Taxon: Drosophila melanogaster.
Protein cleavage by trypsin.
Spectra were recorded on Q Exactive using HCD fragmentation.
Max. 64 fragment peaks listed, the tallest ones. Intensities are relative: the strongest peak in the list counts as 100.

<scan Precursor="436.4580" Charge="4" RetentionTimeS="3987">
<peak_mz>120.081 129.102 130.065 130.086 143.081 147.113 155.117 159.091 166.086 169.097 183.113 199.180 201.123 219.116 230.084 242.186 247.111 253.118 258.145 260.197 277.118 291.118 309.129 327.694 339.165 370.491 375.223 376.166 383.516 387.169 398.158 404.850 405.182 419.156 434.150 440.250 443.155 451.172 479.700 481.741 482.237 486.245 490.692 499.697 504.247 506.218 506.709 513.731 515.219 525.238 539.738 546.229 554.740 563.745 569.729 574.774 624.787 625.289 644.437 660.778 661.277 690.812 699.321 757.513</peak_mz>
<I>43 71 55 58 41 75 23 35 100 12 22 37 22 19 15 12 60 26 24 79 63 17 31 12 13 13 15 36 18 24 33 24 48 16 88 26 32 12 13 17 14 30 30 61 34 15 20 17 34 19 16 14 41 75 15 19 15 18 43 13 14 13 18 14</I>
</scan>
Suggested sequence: VM(ox)VTGLPASGSWQDLK, carrying a calcium ion in place of two protons (+37.947 Da) at an undetermined site
Match confidence: fairly confident
Lower-ranked matches: none close
Protein match: LD40489p (SF2, Q9V3W7) | Position in protein: 117-132 | Organism: Drosophila melanogaster
Peak labels: [(129.102, "y1-H2O"), (130.086, "y1-NH3"), (147.113, "y1"), (159.091, "imm. W"), (183.113, "b2-CH4SO"), (219.116, "a2"), (242.186, "y2-H2O"), (247.111, "b2"), (258.145, "internal-VTG"), (260.197, "y2"), (405.182, "internal-M(ox)VTG"), (440.250, "b5-CH4SO"), (479.700, "y8++"), (504.247, "b5"), (506.218, "y9-H2O++"), (506.709, "y9-NH3++"), (515.219, "y9++"), (554.740, "y10-H2O++"), (563.745, "y10++"), (690.812, "y13-NH3++"), (699.321, "y13++")]